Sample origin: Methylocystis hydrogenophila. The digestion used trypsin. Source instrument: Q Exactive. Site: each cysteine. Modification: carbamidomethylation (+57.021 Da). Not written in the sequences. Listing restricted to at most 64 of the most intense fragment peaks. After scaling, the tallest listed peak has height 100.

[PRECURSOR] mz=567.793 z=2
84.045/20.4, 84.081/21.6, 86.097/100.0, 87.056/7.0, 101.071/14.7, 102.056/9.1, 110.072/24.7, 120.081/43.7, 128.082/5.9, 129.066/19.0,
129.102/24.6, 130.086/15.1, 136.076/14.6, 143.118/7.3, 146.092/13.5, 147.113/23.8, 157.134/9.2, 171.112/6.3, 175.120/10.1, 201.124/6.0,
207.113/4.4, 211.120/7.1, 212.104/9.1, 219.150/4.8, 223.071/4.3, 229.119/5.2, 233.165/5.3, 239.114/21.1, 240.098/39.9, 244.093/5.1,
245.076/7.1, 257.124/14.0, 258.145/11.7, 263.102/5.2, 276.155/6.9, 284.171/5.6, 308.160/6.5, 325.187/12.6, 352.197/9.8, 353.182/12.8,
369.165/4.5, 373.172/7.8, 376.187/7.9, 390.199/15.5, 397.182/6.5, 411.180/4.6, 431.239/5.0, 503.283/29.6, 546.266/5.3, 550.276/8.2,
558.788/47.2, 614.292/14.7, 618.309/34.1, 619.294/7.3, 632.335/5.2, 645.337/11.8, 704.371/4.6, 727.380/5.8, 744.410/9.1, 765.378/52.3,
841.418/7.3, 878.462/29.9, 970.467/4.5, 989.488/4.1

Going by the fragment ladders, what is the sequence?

With m/z 567.793 and charge 2+, the precursor has a neutral mass of 1133.571 Da.

y ladder from the C-terminus, baseline water + proton = 19.018:
y1 147.113: +128.095 = K
y2 276.155: +129.042 = E
y3 390.199: +114.044 = N
y4 503.283: +113.084 = L/I
y5 618.309: +115.026 = D
y6 765.378: +147.069 = F
y7 878.462: +113.084 = L/I
From the final y ion to the full peptide (MH+): 256.12 = perhaps Q + Q

These singly charged ions give only part of the sequence: <256.12>LFDLNEK. Leu and Ile weigh the same, so both are written L.

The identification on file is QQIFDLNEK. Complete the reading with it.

Gap 256.12 -> QQ (256.117)
Whole peptide: calculated 1133.572 Da, measured 1133.571.

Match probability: 0.99
Marked peaks:
y1	147.113
y2	276.155
y3	390.199
y4	503.283
y5	618.309
y6	765.378
y7	878.462
b2	257.124
y1-H2O	129.102
y1-NH3	130.086
y2-H2O	258.145
y3-NH3	373.172
y8-NH3	989.488
b2-H2O	239.114
b2-NH3	240.098
b3-H2O	352.197
b3-NH3	353.182
b5-H2O	614.292
b6-H2O	727.380
b7-H2O	841.418
b8-H2O	970.467
a1	101.071
parent-H2O²⁺	558.788
DL-CO internal	201.124
DL internal	229.119
NE internal	244.093
FD internal	263.102
IFD internal	376.187
immonium E-H2O	84.045
immonium K-NH3	84.081
immonium L/I	86.097
immonium N	87.056
immonium E	102.056
immonium F	120.081